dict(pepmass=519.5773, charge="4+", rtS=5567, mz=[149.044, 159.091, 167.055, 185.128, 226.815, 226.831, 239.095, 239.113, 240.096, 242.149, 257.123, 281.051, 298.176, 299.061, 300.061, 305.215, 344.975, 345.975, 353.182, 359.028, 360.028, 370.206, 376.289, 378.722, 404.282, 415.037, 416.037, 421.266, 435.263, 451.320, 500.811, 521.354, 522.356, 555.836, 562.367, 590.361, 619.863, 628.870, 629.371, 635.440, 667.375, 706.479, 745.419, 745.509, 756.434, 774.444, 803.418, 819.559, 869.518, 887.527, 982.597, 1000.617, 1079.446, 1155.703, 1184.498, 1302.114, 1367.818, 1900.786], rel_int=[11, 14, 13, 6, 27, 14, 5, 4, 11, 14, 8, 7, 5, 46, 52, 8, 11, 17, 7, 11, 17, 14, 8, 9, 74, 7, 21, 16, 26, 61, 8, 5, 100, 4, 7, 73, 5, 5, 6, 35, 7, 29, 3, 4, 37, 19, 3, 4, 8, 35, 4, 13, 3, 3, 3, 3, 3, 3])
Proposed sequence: (tmtpro)-VWPSILQQIAIAK(tmtpro) (almost certain, 99%)
PTMs: a TMTpro tag on the N-terminus and a TMTpro tag on K13 | Theoretical neutral mass: 2074.2800 Da | Precursor neutral mass: 2074.280 Da | Stretches of unproven order: P3-S4
Peaks accounted for: 159.091 [imm(W)] | 185.128 [int. IA] | 242.149 [int. LQ] | 257.123 [int. QQ] | 298.176 [int. PSI] | 305.215 [tag ion] | 370.206 [int. LQQ] | 376.289 [a1] | 404.282 [b1] | 451.320 [y1] | 522.356 [y2] | 562.367 [a2] | 590.361 [b2] | 635.440 [y3] | 667.375 [int. PSILQQ] | 706.479 [y4] | 756.434 [b4-H2O] | 774.444 [b4] | 819.559 [y5] | 869.518 [b5-H2O] | 887.527 [b5] | 982.597 [b6-H2O] | 1000.617 [b6]

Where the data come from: enzyme=trypsin. Instrument = Orbitrap Fusion Lumos.